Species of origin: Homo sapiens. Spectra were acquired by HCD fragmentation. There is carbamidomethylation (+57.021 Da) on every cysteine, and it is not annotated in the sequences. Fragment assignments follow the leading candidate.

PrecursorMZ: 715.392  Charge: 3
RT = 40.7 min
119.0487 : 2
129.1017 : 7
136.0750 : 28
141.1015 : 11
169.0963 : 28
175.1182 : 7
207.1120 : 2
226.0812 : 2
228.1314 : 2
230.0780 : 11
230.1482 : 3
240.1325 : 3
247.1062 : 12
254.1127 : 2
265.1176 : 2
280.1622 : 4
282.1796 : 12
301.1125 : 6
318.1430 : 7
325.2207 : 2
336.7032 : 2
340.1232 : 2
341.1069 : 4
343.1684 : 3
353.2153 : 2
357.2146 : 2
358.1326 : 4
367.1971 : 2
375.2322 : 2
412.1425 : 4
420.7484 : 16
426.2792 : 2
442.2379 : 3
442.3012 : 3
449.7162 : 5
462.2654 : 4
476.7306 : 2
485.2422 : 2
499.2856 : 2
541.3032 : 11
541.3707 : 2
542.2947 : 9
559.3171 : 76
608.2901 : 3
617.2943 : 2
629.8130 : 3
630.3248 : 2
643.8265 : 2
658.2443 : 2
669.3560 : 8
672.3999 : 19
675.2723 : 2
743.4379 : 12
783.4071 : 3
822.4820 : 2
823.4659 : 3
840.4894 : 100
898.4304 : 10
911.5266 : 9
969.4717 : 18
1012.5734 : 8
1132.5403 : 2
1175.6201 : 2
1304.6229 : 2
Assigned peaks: y8 (840.4894), y5 (559.3171), immonium Y (136.0750), int. AP (169.0963), y6 (672.3999), y8^2 (420.7484), y7 (743.4379), int. PAL (282.1796), int. YT-H2O (247.1062), int. ND (230.0780), int. AP-CO (141.1015), y5-H2O (541.3032), y5-NH3 (542.2947), y9 (911.5266), y10 (1012.5734), y1 (175.1182), int. NDA (301.1125), y5^2 (280.1622), int. QND (358.1326), y4 (462.2654), int. TK (230.1482), y8-NH3 (823.4659), int. APA (240.1325), b4 (442.3012), b3-H2O (325.2207), int. APAL (353.2153), y6^2 (336.7032), int. VQ (228.1314), y3 (375.2322), b5 (541.3707), int. YT (265.1176), y8-H2O (822.4820)
Sequences that fit:
#1 LTKVVQNDAYTAPALPSSIR - almost certain
Share of listed intensity explained: 78%
Backbone bonds with an ion: 11 of 19
Protein: Polymerase delta-interacting protein 3 (POLDIP3, Q9BY77)
Residues the ladder does not order: L1-V4, Q6-Y10, S18-I19